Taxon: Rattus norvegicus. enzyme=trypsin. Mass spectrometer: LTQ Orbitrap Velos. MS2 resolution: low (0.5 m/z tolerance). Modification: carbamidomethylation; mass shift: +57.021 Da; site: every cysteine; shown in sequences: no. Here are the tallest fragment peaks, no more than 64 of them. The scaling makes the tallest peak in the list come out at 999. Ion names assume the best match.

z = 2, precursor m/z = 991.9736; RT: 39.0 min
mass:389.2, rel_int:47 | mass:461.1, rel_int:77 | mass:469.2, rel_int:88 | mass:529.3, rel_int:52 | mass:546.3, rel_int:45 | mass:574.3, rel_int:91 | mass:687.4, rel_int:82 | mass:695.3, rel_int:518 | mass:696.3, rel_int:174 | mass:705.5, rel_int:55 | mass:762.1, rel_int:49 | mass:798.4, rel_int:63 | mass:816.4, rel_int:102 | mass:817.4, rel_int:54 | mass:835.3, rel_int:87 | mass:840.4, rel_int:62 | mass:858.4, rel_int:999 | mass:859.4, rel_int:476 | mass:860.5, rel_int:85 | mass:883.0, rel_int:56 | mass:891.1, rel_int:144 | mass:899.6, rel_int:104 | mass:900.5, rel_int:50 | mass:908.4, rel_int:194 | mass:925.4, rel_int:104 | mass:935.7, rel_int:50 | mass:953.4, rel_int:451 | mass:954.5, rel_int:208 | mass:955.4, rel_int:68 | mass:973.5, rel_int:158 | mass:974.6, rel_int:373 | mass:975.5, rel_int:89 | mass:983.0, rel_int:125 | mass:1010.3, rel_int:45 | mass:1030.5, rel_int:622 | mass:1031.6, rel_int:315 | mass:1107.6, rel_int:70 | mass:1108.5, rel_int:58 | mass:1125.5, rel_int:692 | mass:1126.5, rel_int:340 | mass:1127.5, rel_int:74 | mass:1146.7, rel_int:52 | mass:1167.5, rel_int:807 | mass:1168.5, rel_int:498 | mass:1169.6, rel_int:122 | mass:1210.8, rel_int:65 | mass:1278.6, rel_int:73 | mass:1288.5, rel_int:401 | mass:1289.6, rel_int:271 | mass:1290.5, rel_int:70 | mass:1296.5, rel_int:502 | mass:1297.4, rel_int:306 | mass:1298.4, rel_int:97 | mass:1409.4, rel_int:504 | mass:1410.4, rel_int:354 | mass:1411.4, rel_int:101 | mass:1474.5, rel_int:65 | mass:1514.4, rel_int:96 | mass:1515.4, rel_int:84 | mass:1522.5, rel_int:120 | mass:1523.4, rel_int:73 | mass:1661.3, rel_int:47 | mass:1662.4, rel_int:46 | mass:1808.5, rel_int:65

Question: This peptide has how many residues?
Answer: The peptide has 16 residues.

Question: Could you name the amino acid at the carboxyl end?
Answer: R (arginine).

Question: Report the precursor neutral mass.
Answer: 1981.933 Da [(m/z − 1.00728) × 2].

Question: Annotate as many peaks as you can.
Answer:
* 469.2 = y3
* 695.3 = y5
* 858.4 = y6
* 973.5 = y7
* 1030.5 = y8
* 1167.5 = y9
* 1296.5 = y10
* 1409.4 = y11
* 705.5 = y11 2+
* 762.1 = y12 2+
* 835.3 = y13 2+
* 899.6 = y14 2+
* 461.1 = b4
* 574.3 = b5
* 687.4 = b6
* 816.4 = b7
* 953.4 = b8
* 1125.5 = b10
* 1288.5 = b11
* 840.4 = y6-H2O
* 1278.6 = y10-H2O
* 798.4 = b7-H2O
* 1107.6 = b10-H2O
* 546.3 = a5
* 925.4 = a8
* 983.0 = precursor-H2O 2+
* 696.3 = y5 13C
* 817.4 = b7 13C
* 859.4 = y6 13C
* 954.5 = b8 13C
* 1031.6 = y8 13C
* 1126.5 = b10 13C
* 1168.5 = y9 13C
* 1289.6 = b11 13C
* 1297.4 = y10 13C
* 1410.4 = y11 13C

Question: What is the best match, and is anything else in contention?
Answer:
1. GQQFILEHGDYPEFFR, probability 99%

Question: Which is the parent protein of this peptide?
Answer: Gamma-crystallin N (Crygn, D3ZEG1), residues 59 to 74.

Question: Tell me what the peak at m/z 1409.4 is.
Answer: m/z 1409.4: y11, the last 11 residues (LEHGDYPEFFR), charge 1+.

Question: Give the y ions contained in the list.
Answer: y3, y5, y6, y7, y8, y9, y10, y11, y12, y13 and y14.

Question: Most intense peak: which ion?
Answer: At m/z 858.4 the ion is y6, which denotes the last 6 residues (YPEFFR), charge 1+.